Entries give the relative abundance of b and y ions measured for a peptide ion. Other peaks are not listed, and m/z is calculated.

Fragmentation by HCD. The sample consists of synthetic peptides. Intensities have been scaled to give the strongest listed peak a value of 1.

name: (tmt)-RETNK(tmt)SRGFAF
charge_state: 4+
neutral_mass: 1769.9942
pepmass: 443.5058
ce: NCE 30
x: [166.086, 193.639, 237.123, 258.161, 363.226, 365.706, 392.236, 512.300, 515.314, 521.306, 535.979, 578.327, 628.851, 684.346, 693.372]
height: [1.00, 0.14, 0.18, 0.14, 0.07, 0.04, 0.07, 0.07, 0.07, 0.64, 0.18, 0.04, 0.14, 0.04, 0.07]
ion: ["y1", "b1^2", "y2", "b2^2", "b5^3", "b4^2", "b6^3", "b9^3", "b2", "y7^2", "b10^3", "y8^2", "y9^2", "y6", "y10^2"]

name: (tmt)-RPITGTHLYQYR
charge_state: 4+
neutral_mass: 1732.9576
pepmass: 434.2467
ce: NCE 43
x: [175.119, 193.639, 298.708, 331.533, 338.182, 349.232, 377.742, 386.271, 428.266, 440.227, 466.241, 496.796, 553.338, 629.304, 697.456, 742.388, 754.477, 855.525, 879.447]
height: [0.70, 0.06, 0.05, 0.03, 0.32, 0.10, 0.35, 0.26, 0.55, 0.04, 0.52, 0.33, 0.03, 1.00, 0.02, 0.31, 0.11, 0.21, 0.03]
ion: ["y1", "b1^2", "b3^2", "b7^3", "y2", "b4^2", "b5^2", "b1", "b6^2", "y6^2", "y3", "b7^2", "b8^2", "y4", "b4", "y5", "b5", "b6", "y6"]

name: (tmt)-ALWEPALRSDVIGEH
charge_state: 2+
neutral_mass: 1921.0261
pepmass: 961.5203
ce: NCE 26
x: [156.077, 285.119, 301.207, 342.141, 414.291, 455.225, 554.293, 597.317, 600.371, 684.877, 729.413, 734.411, 756.352, 790.954, 811.420, 819.464, 883.986, 1193.627, 1322.670, 1368.747, 1508.749, 1580.900, 1766.964]
height: [0.34, 0.03, 0.25, 0.19, 0.26, 0.09, 0.14, 0.03, 0.17, 0.20, 0.52, 0.07, 0.04, 0.10, 0.04, 0.09, 1.00, 0.39, 0.09, 0.09, 0.09, 0.07, 0.08]
ion: ["y1", "y2", "b1", "y3", "b2", "y4", "y5", "y11^2", "b3", "b10^2", "b4", "b11^2", "y7", "b12^2", "y14^2", "b13^2", "b14^2", "y11", "y12", "b10", "y13", "b12", "b14"]